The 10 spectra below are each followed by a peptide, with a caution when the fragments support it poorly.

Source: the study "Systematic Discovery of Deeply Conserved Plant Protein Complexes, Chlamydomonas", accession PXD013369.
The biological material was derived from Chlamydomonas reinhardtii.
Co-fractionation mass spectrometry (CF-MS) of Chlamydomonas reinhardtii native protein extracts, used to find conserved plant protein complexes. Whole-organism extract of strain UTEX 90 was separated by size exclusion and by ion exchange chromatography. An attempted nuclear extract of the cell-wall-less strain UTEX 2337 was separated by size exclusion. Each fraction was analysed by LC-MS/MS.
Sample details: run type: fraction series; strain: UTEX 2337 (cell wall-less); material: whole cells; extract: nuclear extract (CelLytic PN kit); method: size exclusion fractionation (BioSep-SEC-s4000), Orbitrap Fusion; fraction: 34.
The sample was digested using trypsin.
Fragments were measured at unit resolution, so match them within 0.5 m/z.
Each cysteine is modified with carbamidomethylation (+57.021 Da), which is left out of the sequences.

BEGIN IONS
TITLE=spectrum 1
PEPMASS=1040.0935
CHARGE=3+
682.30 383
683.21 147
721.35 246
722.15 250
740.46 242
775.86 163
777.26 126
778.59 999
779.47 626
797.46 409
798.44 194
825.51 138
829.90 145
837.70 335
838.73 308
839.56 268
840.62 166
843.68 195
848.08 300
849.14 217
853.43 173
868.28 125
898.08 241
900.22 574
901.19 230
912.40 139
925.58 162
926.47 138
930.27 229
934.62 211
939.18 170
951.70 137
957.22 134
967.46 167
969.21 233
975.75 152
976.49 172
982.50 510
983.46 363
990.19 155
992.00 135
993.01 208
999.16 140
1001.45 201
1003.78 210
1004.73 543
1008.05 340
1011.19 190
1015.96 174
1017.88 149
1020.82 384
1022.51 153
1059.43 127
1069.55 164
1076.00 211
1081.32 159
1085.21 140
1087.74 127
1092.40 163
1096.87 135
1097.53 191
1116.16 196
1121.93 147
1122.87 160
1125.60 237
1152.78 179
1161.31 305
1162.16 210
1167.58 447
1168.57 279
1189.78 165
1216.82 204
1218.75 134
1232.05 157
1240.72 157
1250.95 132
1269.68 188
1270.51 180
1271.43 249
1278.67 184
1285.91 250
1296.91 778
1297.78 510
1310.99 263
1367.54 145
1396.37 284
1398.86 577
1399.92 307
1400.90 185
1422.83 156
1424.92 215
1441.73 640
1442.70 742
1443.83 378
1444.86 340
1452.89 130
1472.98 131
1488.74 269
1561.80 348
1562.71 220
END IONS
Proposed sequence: AAAGGGYDDRYGYDEPYEGGAGGAGGGGGYSSR with an M+1 precursor (prob. 0.80)
Identified fragments: 740.46 = y8 | 797.46 = y9 | 925.58 = y11 | 1167.58 = y15 | 1296.91 = y16 | 843.68 = y19++ | 1011.19 = y22++ | 1285.91 = y26++ | 1452.89 = y30++ | 934.62 = b10 | 1561.80 = b15 | 829.90 = b16++ | 1004.73 = b19++ | 1125.60 = b23++ | 1161.31 = b24++ | 1189.78 = b25++ | 982.50 = y12 or y21++ | 798.44 = y9 iso1 | 1168.57 = y15 iso1 | 1297.78 = y16 iso1 | 1562.71 = b15 iso1

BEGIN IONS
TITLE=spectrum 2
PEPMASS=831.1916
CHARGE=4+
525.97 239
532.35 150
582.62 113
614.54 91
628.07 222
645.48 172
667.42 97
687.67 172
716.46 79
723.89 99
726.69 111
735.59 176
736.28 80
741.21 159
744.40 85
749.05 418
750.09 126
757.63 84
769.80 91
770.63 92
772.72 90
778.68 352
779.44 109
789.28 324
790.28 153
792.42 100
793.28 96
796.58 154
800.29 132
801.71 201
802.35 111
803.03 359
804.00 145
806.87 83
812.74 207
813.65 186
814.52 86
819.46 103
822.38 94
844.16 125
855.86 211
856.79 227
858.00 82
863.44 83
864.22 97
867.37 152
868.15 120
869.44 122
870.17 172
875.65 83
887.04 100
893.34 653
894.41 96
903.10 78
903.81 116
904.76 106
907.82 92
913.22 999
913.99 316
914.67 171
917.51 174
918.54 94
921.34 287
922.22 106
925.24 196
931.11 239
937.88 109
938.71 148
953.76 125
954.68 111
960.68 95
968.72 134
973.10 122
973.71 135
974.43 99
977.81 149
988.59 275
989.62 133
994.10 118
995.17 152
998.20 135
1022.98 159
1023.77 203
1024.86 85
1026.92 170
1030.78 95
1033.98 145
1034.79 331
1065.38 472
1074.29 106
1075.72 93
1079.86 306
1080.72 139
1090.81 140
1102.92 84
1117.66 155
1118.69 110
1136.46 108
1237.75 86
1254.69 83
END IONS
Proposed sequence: KDTGEILGVHIIGLHAADLIHEASNAIATGQR with an M+1 precursor (prob. 0.90)
Explained intensity: 20%
Taxon: Chlamydomonas reinhardtii
Identified fragments: 532.35 = y5 | 645.48 = y6 | 716.46 = y7 | 917.51 = y9 | 988.59 = y10 | 1117.66 = y11 | 1254.69 = y12 | 1079.86 = y21++ | 1065.38 = y31+++ | 921.34 = b18++ | 977.81 = b19++ | 1102.92 = b21++ | 778.68 = b22+++ | 869.44 = y17++ or b25+++ | 918.54 = y9 iso1 | 989.62 = y10 iso1 | 1118.69 = y11 iso1

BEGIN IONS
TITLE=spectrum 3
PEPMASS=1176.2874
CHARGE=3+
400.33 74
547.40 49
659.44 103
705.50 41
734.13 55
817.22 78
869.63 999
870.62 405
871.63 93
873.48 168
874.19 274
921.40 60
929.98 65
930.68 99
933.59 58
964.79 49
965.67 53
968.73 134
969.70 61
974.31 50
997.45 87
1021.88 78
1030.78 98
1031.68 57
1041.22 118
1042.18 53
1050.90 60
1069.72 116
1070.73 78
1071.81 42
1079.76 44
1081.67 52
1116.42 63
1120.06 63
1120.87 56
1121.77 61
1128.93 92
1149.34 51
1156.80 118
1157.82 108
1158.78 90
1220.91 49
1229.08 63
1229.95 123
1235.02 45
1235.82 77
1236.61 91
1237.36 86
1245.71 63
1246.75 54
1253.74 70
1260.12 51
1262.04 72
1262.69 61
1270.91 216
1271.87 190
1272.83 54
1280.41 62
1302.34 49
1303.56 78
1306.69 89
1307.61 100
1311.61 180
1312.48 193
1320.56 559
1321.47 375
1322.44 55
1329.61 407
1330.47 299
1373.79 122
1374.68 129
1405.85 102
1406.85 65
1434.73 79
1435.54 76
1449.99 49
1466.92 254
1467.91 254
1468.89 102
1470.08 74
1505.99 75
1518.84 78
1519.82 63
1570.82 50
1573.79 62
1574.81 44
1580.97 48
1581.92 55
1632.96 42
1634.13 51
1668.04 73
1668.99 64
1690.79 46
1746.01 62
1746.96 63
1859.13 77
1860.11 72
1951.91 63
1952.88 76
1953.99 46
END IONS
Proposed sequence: DLVTAVGQHCPGAVLNIISN[Deamidated]PVNSTVPIAAEQLK (prob. 0.50); or DLVTAVGQHCPGAVLNIISNPVN[Deamidated]STVPIAAEQLK (prob. 0.20); or DLVTAVGQHCPGAVLNIISNPVNSTVPIAAEQLK with an M+1 precursor (prob. 0.10); or DLVTAVGQHCPGAVLN[Deamidated]IISNPVNSTVPIAAEQLK (prob. 0.05)
Identified fragments (top candidate): 659.44 = y6 | 869.63 = y8 | 968.73 = y9 | 1069.72 = y10 | 1156.80 = y11 | 1270.91 = y12 | 1466.92 = y14 | 734.13 = y14++ | 1581.92 = y15 | 1081.67 = b10 | 1235.82 = b12 | 1306.69 = b13 | 1405.85 = b14 | 1518.84 = b15 | 1632.96 = b16 | 817.22 = b16++ | 1746.01 = b17 | 873.48 = b17++ | 1859.13 = b18 | 1079.76 = b21++ | 1229.95 = b24++ | 1280.41 = b25++ | 1329.61 = b26++ | 1449.99 = y14-NH3 | 870.62 = y8 iso1 | 969.70 = y9 iso1 | 1157.82 = y11 iso1 | 1271.87 = y12 iso1 | 1406.85 = b14 iso1 | 1467.91 = y14 iso1 | 1519.82 = b15 iso1 | 1634.13 = b16 iso1 | 1746.96 = b17 iso1 | 1860.11 = b18 iso1

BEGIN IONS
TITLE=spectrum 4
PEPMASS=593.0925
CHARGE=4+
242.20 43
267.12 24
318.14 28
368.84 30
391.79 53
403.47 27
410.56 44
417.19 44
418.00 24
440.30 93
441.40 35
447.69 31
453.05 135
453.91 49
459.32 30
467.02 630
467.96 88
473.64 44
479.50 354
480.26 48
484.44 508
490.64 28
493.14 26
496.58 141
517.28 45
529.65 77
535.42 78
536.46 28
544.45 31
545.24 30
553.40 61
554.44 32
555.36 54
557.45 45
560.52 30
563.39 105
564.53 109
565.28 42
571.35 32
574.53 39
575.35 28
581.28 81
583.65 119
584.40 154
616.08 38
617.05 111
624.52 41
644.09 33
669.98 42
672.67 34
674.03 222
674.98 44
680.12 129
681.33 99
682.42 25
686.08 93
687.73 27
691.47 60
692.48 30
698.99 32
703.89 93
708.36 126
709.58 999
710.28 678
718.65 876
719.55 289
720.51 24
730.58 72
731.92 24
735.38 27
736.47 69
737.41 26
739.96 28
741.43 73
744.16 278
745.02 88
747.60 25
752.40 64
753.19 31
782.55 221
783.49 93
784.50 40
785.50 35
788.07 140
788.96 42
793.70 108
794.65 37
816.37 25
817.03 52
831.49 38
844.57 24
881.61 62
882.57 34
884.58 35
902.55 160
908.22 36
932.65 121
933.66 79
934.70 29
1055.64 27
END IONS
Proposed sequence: LKAGRPIPVPGSGQQVTQLGHVK with an M+2 precursor (prob. 0.95)
Explained intensity: 44%
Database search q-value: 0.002
Taxon: Chlamydomonas reinhardtii
Identified fragments: 440.30 = y4 | 553.40 = y5 | 782.55 = y7 | 881.61 = y8 | 718.65 = y14++ | 479.50 = y14+++ | 686.08 = y20+++ | 242.20 = b2 | 736.47 = b7 | 932.65 = b9 | 467.02 = b9++ | 680.12 = b14++ | 744.16 = b15++ | 793.70 = b16++ | 563.39 = b17+++ | 709.58 = y21+++ or y14-H2O++ | 441.40 = y4 iso1 | 737.41 = b7 iso1 | 783.49 = y7 iso1 | 882.57 = y8 iso1 | 933.66 = b9 iso1

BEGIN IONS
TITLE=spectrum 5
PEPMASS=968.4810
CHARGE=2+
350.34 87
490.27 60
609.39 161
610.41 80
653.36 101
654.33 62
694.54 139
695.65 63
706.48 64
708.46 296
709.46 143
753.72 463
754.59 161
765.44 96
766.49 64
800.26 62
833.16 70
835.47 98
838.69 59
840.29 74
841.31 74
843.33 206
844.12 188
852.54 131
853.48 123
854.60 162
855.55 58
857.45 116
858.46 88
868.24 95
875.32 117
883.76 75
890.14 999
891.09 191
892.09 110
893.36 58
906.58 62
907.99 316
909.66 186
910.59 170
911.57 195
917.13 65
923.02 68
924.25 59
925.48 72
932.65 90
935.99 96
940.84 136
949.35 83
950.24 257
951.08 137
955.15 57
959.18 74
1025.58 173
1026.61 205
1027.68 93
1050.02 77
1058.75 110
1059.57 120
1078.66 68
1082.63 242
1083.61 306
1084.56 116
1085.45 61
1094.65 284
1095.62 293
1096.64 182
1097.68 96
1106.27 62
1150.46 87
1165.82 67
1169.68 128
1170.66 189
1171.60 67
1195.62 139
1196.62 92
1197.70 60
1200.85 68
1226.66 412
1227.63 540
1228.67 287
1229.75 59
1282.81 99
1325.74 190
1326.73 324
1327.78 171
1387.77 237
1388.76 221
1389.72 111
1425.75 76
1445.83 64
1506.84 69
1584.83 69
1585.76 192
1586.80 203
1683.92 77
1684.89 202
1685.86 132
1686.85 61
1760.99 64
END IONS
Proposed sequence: LHVCVVGSGPAGFYTVDR with an M+2 precursor (prob. 0.99)
Explained intensity: 20%
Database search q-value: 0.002
Taxon: Chlamydomonas reinhardtii
Identified fragments: 490.27 = y4 | 653.36 = y5 | 857.45 = y7 | 1025.58 = y9 | 1082.63 = y10 | 1169.68 = y11 | 1226.66 = y12 | 1325.74 = y13 | 1584.83 = y15 | 1683.92 = y16 | 350.34 = b3 | 609.39 = b5 | 708.46 = b6 | 765.44 = b7 | 852.54 = b8 | 909.66 = b9 | 1059.57 = b11-H2O | 610.41 = b5 iso1 | 709.46 = b6 iso1

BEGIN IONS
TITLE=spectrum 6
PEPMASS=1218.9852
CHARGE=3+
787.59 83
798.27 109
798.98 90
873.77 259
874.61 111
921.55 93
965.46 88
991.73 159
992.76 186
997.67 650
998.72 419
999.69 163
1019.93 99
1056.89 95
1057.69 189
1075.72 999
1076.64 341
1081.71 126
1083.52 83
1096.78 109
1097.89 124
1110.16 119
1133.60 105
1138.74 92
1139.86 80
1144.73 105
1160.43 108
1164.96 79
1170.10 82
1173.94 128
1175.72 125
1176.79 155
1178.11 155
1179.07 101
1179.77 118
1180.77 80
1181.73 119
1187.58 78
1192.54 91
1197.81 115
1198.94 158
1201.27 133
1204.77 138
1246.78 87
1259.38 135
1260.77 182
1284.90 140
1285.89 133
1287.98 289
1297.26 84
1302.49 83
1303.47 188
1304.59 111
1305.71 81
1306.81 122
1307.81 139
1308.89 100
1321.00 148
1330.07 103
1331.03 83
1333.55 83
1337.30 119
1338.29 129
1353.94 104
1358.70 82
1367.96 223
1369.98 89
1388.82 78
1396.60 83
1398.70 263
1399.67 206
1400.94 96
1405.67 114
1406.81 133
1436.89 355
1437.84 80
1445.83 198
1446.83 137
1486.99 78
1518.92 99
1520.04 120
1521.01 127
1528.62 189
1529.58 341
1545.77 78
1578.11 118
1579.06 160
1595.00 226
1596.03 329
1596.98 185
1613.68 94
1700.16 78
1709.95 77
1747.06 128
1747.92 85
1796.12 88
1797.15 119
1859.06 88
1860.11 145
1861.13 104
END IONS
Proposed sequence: DLVTAVGQHCPGAVLNIISNPVN[Deamidated]STVPIAAEQLKK (prob. 0.40); or DLVTAVGQHCPGAVLNIISN[Deamidated]PVNSTVPIAAEQLKK (prob. 0.30); or DLVTAVGQHCPGAVLNIISNPVNSTVPIAAEQLKK with an M+1 precursor (prob. 0.15); or DLVTAVGQHCPGAVLN[Deamidated]IISNPVNSTVPIAAEQLKK (prob. 0.10)
Identified fragments (top candidate): 787.59 = y7 | 997.67 = y9 | 1096.78 = y10 | 1197.81 = y11 | 1284.90 = y12 | 1596.03 = y15 | 1709.95 = y16 | 1797.15 = y17 | 1287.98 = y25++ | 1367.96 = y26++ | 921.55 = b9 | 1306.81 = b13 | 1405.67 = b14 | 1518.92 = b15 | 873.77 = b17++ | 1859.06 = b18 | 1330.07 = b26++ | 1179.77 = y11-H2O | 1388.82 = b14-NH3 | 998.72 = y9 iso1 | 1285.89 = y12 iso1 | 1596.98 = y15 iso1

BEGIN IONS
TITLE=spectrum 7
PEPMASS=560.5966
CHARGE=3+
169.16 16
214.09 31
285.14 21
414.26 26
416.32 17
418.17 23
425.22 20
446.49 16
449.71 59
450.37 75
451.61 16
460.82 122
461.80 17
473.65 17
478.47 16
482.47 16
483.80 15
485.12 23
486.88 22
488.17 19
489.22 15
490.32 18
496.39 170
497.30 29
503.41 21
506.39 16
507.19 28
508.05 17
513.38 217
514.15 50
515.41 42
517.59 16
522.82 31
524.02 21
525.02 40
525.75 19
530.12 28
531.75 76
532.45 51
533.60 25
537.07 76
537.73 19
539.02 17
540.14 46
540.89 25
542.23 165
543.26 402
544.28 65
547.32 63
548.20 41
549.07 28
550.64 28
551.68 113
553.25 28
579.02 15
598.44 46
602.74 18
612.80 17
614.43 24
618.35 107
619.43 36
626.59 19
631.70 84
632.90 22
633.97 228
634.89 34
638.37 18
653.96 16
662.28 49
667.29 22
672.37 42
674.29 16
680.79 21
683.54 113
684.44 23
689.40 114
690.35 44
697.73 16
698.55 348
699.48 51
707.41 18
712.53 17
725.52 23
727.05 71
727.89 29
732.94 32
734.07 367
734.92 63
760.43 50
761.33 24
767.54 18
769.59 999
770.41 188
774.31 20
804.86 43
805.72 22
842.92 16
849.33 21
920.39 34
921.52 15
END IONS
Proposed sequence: AAAAEAEAAAAAAAEAEAK and a sodium ion in place of a proton (+21.982 Da), position not fixed by the fragments (prob. 0.90)
Taxon: Chlamydomonas reinhardtii
Identified fragments: 418.17 = y4 | 547.32 = y5 | 618.35 = y6 | 689.40 = y7 | 598.44 = y13++ | 633.97 = y14++ | 698.55 = y15++ | 734.07 = y16++ | 769.59 = y17++ | 214.09 = b3 | 285.14 = b4 | 414.26 = b5 | 849.33 = b10 | 920.39 = b11 | 460.82 = b11++ | 496.39 = b12++ | 631.70 = b15++ | 619.43 = y6 iso1 | 690.35 = y7 iso1 | 921.52 = b11 iso1

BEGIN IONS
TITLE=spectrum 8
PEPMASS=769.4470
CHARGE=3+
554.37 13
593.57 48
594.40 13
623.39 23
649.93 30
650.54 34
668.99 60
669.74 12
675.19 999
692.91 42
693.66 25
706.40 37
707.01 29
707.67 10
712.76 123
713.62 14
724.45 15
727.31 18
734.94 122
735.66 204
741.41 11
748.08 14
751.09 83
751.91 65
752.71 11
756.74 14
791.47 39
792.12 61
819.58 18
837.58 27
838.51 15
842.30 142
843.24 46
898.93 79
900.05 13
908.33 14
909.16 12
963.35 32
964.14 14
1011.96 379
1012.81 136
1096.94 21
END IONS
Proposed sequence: LGLPELTLGIIPGFGGTQRLPR with an M+1 precursor (prob. 0.98)
Explained intensity: 63%
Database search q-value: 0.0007
Taxon: Chlamydomonas reinhardtii
Identified fragments: 649.93 = y12++ | 734.94 = y14++ | 791.47 = y15++ | 842.30 = y16++ | 963.35 = y18++ | 1011.96 = y19++ | 675.19 = y19+++ | 712.76 = y20+++ | 1096.94 = y21++ | 623.39 = b6 | 837.58 = b8 | 838.51 = b8 iso1

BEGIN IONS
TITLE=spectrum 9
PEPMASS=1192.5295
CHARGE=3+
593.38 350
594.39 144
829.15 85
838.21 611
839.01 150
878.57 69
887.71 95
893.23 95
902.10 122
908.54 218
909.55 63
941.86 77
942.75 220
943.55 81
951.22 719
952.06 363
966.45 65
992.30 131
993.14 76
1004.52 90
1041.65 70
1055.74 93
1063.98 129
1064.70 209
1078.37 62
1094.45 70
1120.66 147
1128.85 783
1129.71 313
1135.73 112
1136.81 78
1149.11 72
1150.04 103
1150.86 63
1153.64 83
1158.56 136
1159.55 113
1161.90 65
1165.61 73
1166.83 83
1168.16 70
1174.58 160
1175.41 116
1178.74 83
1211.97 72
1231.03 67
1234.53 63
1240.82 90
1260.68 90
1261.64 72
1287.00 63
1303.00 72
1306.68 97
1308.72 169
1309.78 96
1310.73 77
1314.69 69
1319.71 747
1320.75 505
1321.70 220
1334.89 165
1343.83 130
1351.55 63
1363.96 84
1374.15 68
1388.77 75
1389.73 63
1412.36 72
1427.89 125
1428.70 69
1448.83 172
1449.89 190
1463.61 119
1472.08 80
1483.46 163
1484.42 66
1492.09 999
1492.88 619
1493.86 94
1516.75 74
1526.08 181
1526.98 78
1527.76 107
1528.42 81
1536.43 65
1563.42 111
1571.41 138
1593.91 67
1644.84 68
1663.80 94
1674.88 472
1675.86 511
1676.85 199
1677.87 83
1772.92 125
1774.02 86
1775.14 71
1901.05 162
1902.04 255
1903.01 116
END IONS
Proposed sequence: HQGQAAPGEQQQQQQQ[Deamidated]QPEEPSGGLGEASEGGSSK (prob. 0.40); or HQGQAAPGEQQQQQQQQ[Deamidated]PEEPSGGLGEASEGGSSK (prob. 0.35); or HQGQAAPGEQQQQQQ[Deamidated]QQPEEPSGGLGEASEGGSSK (prob. 0.10)
Taxon: Chlamydomonas reinhardtii
Identified fragments (top candidate): 908.54 = y10 | 1135.73 = y13 | 1319.71 = y15 | 1448.83 = y16 | 1674.88 = y18 | 838.21 = y18++ | 902.10 = y19++ | 966.45 = y20++ | 1158.56 = y23++ | 1492.09 = y29++ | 1527.76 = y30++ | 1563.42 = y31++ | 593.38 = b6 | 1004.52 = b10 | 1260.68 = b12 | 1388.77 = b13 | 1516.75 = b14 | 1644.84 = b15 | 887.71 = b16++ | 1902.04 = b17 | 951.22 = b17++ | 1064.70 = b19++ | 1128.85 = b20++ | 1334.89 = b25++ | 1427.89 = b27++ | 1463.61 = b28++ | 1571.41 = b30++ | 829.15 = y18-H2O++ | 1483.46 = y29-H2O++ | 942.75 = b17-H2O++ | 1055.74 = b19-H2O++ | 1240.82 = b23-H2O++ | 594.39 = b6 iso1 | 909.55 = y10 iso1 | 1136.81 = y13 iso1 | 1261.64 = b12 iso1 | 1320.75 = y15 iso1 | 1389.73 = b13 iso1 | 1449.89 = y16 iso1 | 1675.86 = y18 iso1 | 1903.01 = b17 iso1

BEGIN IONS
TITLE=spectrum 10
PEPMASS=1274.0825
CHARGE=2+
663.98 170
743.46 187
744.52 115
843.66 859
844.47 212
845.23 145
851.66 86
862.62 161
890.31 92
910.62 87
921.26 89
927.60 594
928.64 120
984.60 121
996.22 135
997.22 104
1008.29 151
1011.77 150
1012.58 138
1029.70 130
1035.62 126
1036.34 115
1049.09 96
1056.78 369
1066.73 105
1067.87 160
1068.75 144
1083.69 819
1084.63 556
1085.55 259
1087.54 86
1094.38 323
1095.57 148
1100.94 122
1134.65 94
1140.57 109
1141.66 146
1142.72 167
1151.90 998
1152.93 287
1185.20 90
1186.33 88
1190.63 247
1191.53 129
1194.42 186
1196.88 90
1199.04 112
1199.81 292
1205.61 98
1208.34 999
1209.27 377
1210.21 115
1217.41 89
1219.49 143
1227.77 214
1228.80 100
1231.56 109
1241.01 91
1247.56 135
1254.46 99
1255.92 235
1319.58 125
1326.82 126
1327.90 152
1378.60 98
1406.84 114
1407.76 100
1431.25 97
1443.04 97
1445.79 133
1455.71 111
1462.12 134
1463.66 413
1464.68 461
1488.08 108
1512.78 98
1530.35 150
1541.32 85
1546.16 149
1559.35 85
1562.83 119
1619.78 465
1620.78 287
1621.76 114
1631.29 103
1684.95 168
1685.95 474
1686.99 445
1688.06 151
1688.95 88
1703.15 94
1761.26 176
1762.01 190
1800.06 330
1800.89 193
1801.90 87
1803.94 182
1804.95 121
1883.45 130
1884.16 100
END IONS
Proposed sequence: KKIEEDALGVGSGGGGGGDDEEEDLL with an M+1 precursor (prob. 0.99)
Explained intensity: 36%
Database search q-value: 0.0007
Taxon: Chlamydomonas reinhardtii
Identified fragments: 1205.61 = y12 | 1319.58 = y14 | 1463.66 = y16 | 1562.83 = y17 | 1619.78 = y18 | 1803.94 = y20 | 743.46 = b6 | 927.60 = b8 | 984.60 = b9 | 1083.69 = b10 | 1140.57 = b11 | 1227.77 = b12 | 1512.78 = b17 | 1684.95 = b19 | 1800.06 = b20 | 1208.34 = b25++ | 910.62 = b8-NH3 | 1066.73 = b10-NH3 | 744.52 = b6 iso1 | 928.64 = b8 iso1 | 1084.63 = b10 iso1 | 1228.80 = b12 iso1 | 1464.68 = y16 iso1 | 1620.78 = y18 iso1 | 1800.89 = b20 iso1 | 1804.95 = y20 iso1